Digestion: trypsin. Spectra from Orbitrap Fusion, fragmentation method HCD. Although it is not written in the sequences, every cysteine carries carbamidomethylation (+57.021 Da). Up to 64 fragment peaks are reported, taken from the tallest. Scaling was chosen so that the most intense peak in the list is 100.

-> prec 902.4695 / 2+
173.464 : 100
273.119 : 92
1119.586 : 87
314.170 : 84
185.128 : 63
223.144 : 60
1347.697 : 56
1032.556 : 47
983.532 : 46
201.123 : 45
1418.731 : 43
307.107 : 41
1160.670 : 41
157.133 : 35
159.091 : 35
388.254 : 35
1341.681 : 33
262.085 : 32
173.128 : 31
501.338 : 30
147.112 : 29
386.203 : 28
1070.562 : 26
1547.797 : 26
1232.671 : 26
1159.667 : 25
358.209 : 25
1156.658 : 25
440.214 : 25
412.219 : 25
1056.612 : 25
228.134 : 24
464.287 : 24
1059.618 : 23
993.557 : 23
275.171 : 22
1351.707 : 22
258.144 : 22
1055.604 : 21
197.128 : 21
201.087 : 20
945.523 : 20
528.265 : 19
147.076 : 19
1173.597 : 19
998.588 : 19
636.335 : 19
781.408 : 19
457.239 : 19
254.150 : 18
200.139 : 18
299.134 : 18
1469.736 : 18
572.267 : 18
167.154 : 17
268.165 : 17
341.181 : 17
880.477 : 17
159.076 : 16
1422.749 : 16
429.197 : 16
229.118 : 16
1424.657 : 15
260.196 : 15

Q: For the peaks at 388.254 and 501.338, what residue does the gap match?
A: A difference of 113.084 is observed; it matches leucine or isoleucine (L/I), residue mass 113.084.

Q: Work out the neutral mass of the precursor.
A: A neutral mass of 1802.924 Da follows from (m/z − 1.00728) × 2.

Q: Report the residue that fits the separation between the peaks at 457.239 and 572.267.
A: With a residue mass of 115.027, aspartate (D) matches the gap of 115.028.

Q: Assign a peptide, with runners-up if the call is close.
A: {"TGNLADLSSSDLELLQK": "firm, 99%"}

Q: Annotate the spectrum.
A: 273.119 (b3), 1119.586 (y10), 1347.697 (y12), 1032.556 (y9), 1418.731 (y13), 388.254 (y3), 501.338 (y4), 147.112 (y1), 386.203 (b4), 1232.671 (y11), 358.209 (a4), 440.214 (b5-NH3), 275.171 (y2), 258.144 (y2-NH3), 945.523 (y8), 457.239 (b5), 572.267 (b6), 159.076 (b2)